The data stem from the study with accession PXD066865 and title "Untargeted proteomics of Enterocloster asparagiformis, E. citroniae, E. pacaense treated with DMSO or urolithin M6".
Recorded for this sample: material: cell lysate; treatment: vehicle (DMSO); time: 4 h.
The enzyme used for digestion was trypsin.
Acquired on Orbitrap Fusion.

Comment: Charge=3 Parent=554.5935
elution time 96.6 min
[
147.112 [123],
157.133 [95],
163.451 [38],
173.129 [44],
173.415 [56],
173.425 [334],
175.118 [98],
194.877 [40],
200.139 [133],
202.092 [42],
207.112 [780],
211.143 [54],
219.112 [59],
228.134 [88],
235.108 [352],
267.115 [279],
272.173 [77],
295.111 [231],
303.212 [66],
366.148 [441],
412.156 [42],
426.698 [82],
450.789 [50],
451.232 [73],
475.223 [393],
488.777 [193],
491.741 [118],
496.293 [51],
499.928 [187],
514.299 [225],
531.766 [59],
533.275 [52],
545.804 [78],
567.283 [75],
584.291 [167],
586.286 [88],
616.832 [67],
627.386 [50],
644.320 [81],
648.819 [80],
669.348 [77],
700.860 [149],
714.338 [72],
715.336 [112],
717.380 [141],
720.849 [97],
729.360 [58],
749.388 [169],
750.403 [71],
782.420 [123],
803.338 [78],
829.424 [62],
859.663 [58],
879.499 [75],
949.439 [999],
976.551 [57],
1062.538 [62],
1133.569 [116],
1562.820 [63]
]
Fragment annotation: [(147.112, "y1"), (586.286, "y4"), (715.336, "y5"), (426.698, "y6^2+"), (949.439, "y7"), (475.223, "y7^2+"), (1062.538, "y8"), (531.766, "y8^2+"), (1133.569, "y9"), (567.283, "y9^2+"), (648.819, "y10^2+"), (714.338, "y11^2+"), (235.108, "b2"), (366.148, "b3"), (207.112, "a2"), (211.143, "int(IP)"), (267.115, "int(YM-CO)"), (295.111, "int(YM)"), (803.338, "int(PHEYFE)")]
Putative peptide: AYMYAIPHEYFEK (confidence 0.99)
Modifications: none | Mass error: -0.5 ppm | Bonds covered: 9 of 12 | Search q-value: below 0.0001 | Precursor neutral mass: 1660.759 Da